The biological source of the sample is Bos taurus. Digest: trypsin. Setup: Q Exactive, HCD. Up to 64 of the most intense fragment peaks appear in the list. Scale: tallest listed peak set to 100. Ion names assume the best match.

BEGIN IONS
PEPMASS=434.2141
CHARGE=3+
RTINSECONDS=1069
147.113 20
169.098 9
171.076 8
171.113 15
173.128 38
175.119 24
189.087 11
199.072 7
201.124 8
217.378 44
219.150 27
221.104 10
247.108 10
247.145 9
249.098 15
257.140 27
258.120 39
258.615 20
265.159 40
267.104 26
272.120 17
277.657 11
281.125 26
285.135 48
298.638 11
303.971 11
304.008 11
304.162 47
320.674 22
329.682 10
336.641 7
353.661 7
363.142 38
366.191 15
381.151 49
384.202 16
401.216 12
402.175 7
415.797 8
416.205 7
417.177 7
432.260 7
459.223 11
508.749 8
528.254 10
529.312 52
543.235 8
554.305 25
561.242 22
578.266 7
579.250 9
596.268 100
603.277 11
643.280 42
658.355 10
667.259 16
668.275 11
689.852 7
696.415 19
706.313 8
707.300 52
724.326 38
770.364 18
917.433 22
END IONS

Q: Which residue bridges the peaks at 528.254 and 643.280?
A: The observed gap, 115.026, agrees with the residue mass of aspartate (D), 115.027.

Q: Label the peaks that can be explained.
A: 147.113 = y1 +K | 432.260 = y3 +RE | 529.312 = y4 +P | 265.159 = y4++ | 658.355 = y5 +E | 329.682 = y5++ | 917.433 = y8 +SGD | 459.223 = y8++ | 508.749 = y9++ +V | 285.135 = b2 +HF | 384.202 = b3 +V | 528.254 = b5 +SG | 643.280 = b6 +D | 320.674 = y5-H2O++ | 366.191 = b3-H2O | 257.140 = a2

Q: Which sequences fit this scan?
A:
#1 HFVSGDEPREK (confidence 99%)
Apparently also in the isolation window: EHNPTQYEER (3+), giving 175.119 = y1 | 304.162 = y2 | 381.151 = b3 | 579.250 = b5 | 596.268 = y4 | 724.326 = y5